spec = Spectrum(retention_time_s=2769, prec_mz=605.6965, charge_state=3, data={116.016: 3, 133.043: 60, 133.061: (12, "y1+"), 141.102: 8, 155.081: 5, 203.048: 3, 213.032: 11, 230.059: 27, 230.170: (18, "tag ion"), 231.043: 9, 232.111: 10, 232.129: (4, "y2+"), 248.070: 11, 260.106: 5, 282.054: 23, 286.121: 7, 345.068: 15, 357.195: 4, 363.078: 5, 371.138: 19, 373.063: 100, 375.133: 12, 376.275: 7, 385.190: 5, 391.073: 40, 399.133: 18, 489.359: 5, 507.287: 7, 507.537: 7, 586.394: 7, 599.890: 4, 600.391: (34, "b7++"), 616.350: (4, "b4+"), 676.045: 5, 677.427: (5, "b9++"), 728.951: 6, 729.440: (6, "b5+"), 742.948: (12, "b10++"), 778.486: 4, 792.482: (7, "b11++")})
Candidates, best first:
- [TMT6plex]-VETGILK[TMT6plex]PGMVVN	0.99
Molecular formula: C76[13C]8H145N17[15N]2O22S
Calculated monoisotopic mass: 1814.0741 Da
Precursor mass error: -3.6 ppm
Share of listed intensity explained: 18%
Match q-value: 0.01
Protein: Elongation factor 1-alpha (A0A2D1N515)
Precursor neutral mass: 1814.068 Da
Cleavage: one end was not made by the enzyme
Stretches of unproven order: V1-G4, L6-K7, P8-G9

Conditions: Species sampled: Eriocheir sinensis. Recorded for this sample: material: androgenic gland. The digest was prepared with trypsin. Measured on Q Exactive HF (HCD).